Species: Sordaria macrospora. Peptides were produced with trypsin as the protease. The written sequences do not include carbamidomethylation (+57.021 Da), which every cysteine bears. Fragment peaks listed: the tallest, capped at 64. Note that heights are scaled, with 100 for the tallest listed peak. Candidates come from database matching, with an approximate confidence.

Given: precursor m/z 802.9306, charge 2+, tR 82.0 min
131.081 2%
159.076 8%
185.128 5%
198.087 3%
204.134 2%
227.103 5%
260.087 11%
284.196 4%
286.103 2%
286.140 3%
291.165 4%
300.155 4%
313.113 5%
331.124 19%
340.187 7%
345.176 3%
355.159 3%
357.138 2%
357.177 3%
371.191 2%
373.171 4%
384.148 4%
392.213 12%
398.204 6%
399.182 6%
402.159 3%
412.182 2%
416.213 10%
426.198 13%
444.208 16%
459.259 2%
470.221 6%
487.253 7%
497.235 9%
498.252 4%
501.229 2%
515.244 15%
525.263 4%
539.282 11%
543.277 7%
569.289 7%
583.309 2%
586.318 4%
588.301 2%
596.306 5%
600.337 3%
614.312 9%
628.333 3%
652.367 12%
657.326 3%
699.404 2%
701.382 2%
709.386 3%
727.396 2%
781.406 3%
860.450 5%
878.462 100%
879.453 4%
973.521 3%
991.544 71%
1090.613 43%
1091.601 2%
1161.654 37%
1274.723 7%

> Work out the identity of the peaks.
204.134  y2
291.165  y3
392.213  y4
539.282  y5
652.367  y6
781.406  y7
878.462  y8
991.544  y9
1090.613  y10
1161.654  y11
1274.723  y12
159.076  b2
331.124  b4
444.208  b5
515.244  b6
614.312  b7
727.396  b8
860.450  y8-H2O
198.087  b3-H2O
313.113  b4-H2O
426.198  b5-H2O
497.235  b6-H2O
596.306  b7-H2O
709.386  b8-H2O
131.081  a2
416.213  a5
487.253  a6
586.318  a7
699.404  a8
185.128  int LA
227.103  int PE
260.087  int SGD
284.196  int LAV
286.140  int GDL
300.155  int DLA
340.187  int LPE
357.177  int GDLA
373.171  int SGDL
588.301  int PELFT

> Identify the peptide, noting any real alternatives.
ASGDLAVLPELFTSGK - confident, 99%